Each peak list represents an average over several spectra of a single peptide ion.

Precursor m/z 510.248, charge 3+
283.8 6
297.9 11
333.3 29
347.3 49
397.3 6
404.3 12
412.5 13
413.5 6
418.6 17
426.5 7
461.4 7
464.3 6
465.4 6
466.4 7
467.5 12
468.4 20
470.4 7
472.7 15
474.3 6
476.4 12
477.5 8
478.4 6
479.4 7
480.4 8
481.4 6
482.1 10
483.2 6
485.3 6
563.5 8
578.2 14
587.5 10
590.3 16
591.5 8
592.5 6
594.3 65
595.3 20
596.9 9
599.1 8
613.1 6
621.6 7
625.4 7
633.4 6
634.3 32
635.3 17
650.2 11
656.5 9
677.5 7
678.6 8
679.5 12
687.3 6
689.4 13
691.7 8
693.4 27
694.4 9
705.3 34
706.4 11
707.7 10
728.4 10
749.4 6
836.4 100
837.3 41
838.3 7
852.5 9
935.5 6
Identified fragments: 404.3 = y4 | 590.3 = y5 | 705.3 = y6 | 836.4 = y7 | 418.6 = y7++ | 935.5 = y8 | 468.4 = y8++ | 594.3 = b5 | 297.9 = b5++ | 693.4 = b6 | 470.4 = b8++ | 563.5 = b9++ | 656.5 = b11++ | 691.7 = b12++ | 347.3 = y3 or b6++ | 595.3 = b5 iso1 | 694.4 = b6 iso1 | 706.4 = y6 iso1 | 837.3 = y7 iso1
Candidates, best first:
- HIPM(ox)VVMDWGEAK (prob. 95%)
Molecular formula: C68H105N17O19S2
Monoisotopic mass: 1527.7214 Da
Protein match: HTH-type transcriptional repressor PurR (purR, P0ACP7)
Residues: 139-151
Species: Escherichia coli
Stretches of unproven order: H1-V5, G10-E11

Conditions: This one is from Escherichia coli. The peptide ions were fragmented by CID. MS2 resolution: low (0.5 m/z tolerance).